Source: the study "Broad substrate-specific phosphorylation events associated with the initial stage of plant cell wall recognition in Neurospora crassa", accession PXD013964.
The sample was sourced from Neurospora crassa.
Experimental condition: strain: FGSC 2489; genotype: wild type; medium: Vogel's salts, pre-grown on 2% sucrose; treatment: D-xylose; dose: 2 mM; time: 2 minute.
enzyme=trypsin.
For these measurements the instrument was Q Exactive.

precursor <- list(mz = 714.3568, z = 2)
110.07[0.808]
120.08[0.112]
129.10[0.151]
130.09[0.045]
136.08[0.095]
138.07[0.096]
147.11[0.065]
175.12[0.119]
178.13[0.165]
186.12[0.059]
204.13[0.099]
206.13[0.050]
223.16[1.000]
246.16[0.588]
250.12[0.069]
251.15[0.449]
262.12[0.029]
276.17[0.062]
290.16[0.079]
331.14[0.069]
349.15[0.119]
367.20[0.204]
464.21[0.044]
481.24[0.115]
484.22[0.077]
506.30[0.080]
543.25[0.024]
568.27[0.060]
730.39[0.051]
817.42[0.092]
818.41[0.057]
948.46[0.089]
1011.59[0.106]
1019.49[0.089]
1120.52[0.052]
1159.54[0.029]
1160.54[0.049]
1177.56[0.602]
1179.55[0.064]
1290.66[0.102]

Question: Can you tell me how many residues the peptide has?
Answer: 14 residues in total.

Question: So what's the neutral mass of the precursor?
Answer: From (m/z − 1.00728) × 2 we get 1426.699 Da.

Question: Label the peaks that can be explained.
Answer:
y1+ +R 175.12
y2+ +A 246.16
y7+ 730.39
y8+ +S 817.42
y9+ +M 948.46
y10+ +A 1019.49
y11+ +T 1120.52
y12+ +G 1177.56
y13+ +I 1290.66
b2+ +HI 251.15
y5-NH3+ 543.25
y12-H2O+ 1159.54
y12-NH3+ 1160.54
b3-H2O+ 290.16
a2+ 223.16
imm H 110.07

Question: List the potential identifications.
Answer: HIGTAMSGLQADAR (99%)

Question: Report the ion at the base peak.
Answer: m/z 223.16 corresponds to a2+, i.e. the first 2 residues (HI), charge 1+, minus CO.